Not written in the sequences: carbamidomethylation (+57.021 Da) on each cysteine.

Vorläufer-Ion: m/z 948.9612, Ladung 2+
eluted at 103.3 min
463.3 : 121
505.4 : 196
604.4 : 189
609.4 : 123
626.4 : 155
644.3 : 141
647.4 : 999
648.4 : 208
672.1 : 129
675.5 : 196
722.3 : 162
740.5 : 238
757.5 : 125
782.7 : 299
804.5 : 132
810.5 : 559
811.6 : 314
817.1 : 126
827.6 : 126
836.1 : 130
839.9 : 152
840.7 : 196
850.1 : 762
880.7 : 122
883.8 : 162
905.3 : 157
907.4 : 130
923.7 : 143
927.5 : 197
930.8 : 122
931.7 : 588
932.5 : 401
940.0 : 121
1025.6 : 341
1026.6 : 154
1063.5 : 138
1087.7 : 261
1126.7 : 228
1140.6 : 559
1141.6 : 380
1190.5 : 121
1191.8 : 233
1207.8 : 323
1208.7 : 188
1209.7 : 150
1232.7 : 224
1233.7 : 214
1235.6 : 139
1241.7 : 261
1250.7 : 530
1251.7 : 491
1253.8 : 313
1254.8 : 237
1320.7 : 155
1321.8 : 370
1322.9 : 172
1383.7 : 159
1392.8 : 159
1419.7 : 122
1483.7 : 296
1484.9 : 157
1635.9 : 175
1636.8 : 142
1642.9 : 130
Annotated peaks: 647.4 [y5+], 810.5 [y6+], 1025.6 [y8+], 1140.6 [y9+], 1253.8 [y10+], 1483.7 [y12+], 644.3 [b6+], 757.5 [b7+], 1087.7 [b10+], 1250.7 [b11+], 626.4 [b6-H2O+], 740.5 [b7-NH3+], 1232.7 [b11-H2O+], 940.0 [parent-H2O++], 648.4 [y5+ M+1], 811.6 [y6+ M+1], 1026.6 [y8+ M+1], 1141.6 [y9+ M+1], 1251.7 [b11+ M+1], 1254.8 [y10+ M+1], 1484.9 [y12+ M+1]
Top candidate: SNVLTEIDSQYPYMTK(+8)
Assignment confidence: 0.90
Runners-up: none found
Mods: a heavy SILAC label on K16; Calculated mass: 1895.9066 Da; Measured neutral mass: 1895.908 Da; Stretches of unproven order: S1-L4, T5-E6, S9-Q10, P12-K16

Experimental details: organism=Staphylococcus aureus subsp. aureus str. Newman. The peptides come from proteins digested with trypsin. Fragmentation | CID. Fragments were measured at unit resolution, so match them within 0.5 m/z.